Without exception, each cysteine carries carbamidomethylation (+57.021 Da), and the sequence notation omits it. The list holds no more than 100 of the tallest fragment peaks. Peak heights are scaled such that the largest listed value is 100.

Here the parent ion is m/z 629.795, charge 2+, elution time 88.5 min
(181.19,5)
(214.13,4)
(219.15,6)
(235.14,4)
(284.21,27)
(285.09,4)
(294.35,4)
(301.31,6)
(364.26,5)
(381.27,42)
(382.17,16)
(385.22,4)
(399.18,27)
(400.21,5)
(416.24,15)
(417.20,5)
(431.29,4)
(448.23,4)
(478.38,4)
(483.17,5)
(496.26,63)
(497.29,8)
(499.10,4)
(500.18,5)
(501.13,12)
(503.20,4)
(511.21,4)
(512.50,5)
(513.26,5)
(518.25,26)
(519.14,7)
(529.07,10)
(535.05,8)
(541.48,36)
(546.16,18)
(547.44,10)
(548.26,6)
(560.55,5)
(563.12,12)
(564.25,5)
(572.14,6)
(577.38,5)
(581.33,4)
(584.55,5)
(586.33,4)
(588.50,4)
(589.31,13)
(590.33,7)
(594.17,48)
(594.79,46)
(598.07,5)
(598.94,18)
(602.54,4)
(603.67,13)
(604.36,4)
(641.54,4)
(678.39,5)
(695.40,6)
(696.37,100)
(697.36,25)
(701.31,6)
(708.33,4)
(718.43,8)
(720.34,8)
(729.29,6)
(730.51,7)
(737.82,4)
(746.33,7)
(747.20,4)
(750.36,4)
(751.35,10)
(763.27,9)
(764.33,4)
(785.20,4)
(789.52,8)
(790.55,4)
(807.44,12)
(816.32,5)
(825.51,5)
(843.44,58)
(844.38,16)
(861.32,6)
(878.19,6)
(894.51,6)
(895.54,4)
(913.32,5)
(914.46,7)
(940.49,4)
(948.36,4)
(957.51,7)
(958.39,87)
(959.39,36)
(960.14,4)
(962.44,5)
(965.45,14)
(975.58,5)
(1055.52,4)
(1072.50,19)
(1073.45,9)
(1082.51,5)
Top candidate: WNDFAEDSLR[+6.0201] [confident]
Formula: C49[13C]6H77N15O19; Calculated monoisotopic mass: 1257.5721 Da; Matched intensity: 54%; Backbone bonds with an ion: 8 of 9; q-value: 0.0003; Protein match: Dynamin-like GTPase OPA1, mitochondrial (OPA1, O60313); Neutral mass: 1257.575 Da; Order not fixed by the main ion series: A5-E6
Peak annotations: [(181.19, "y1 +R[+6.0201]"), (294.35, "y2 +L"), (381.27, "y3 +S"), (496.26, "y4 +D"), (696.37, "y6 +AE"), (843.44, "y7 +F"), (958.39, "y8 +D"), (1072.50, "y9 +N"), (416.24, "b3 +WND"), (563.12, "b4 +F"), (763.27, "b6 +AE"), (965.45, "b8 +DS"), (364.26, "y3-NH3"), (678.39, "y6-H2O"), (825.51, "y7-H2O"), (940.49, "y8-H2O"), (1055.52, "y9-NH3"), (284.21, "b2-NH3"), (399.18, "b3-NH3"), (546.16, "b4-NH3"), (746.33, "b6-NH3"), (861.32, "b7-NH3"), (948.36, "b8-NH3"), (400.21, "b3-NH3+i"), (417.20, "b3+i"), (497.29, "y4+i"), (564.25, "b4+i"), (697.36, "y6+i"), (764.33, "b6+i"), (844.38, "y7+i"), (959.39, "y8+i"), (1073.45, "y9+i")]

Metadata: The sample analysed here came from Homo sapiens. Sample details: strain: RPE-1; material: cell lysate; extract: GFP nanotrap immunoprecipitation; silac channels: GFP (light), GFP-SNX3 (medium), GFP-SNX12 (heavy). Proteolysis: trypsin. The spectra come from LTQ Orbitrap Velos, and fragmentation was by CID. The fragment scans are low resolution (about ±0.5 m/z).